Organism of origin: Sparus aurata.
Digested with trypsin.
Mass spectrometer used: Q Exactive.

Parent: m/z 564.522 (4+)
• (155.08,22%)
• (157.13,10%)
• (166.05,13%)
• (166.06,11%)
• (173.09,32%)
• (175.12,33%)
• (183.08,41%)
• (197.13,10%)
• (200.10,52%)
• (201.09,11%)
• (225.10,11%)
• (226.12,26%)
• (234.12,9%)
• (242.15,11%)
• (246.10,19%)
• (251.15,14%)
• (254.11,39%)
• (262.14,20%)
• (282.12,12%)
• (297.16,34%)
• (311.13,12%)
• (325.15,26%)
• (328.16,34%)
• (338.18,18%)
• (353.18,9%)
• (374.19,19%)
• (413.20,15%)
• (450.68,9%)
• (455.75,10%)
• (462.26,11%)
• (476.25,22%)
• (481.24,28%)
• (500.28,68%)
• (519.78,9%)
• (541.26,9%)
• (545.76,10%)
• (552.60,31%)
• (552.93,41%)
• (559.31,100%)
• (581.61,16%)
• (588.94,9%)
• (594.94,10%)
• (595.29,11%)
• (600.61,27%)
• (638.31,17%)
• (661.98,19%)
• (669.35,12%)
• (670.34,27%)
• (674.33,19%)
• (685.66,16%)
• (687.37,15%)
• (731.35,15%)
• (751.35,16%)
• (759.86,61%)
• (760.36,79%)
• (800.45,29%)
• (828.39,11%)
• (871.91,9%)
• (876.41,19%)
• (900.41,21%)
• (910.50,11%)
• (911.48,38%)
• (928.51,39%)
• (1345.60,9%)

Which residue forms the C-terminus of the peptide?
Arginine, i.e. R.

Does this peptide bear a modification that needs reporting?
The answer is no.

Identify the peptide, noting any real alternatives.
EAAALGSHGNSAVEVDRDTAER
Match confidence: secure, 99%

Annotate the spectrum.
- 173.09: a(2)
- 175.12: y(1)
- 183.08: b(2)-H2O
- 201.09: b(2)
- 242.15: ALG internal
- 254.11: b(3)-H2O
- 282.12: GSH internal
- 325.15: b(4)-H2O
- 374.19: y(6)++
- 476.25: y(4)
- 481.24: y(8)++
- 545.76: y(9)++
- 552.60: y(15)+++
- 552.93: y(15)+++ 13C
- 581.61: y(16)+++
- 595.29: y(10)++
- 600.61: y(17)+++
- 638.31: y(18)+++
- 661.98: y(19)+++
- 674.33: y(12)++
- 685.66: y(20)+++
- 731.35: y(13)++
- 751.35: y(14)-NH3++
- 759.86: y(14)++
- 760.36: y(14)++ 13C
- 828.39: y(15)++
- 871.91: y(16)++
- 900.41: y(17)++

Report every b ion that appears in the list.
b2.

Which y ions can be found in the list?
y1, y4, y6, y8, y9, y10, y12, y13, y14, y15, y16, y17, y18, y19 and y20.

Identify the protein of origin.
V-type proton ATPase subunit G (ATP6V1G1, A0A671W205), residues 59 to 80.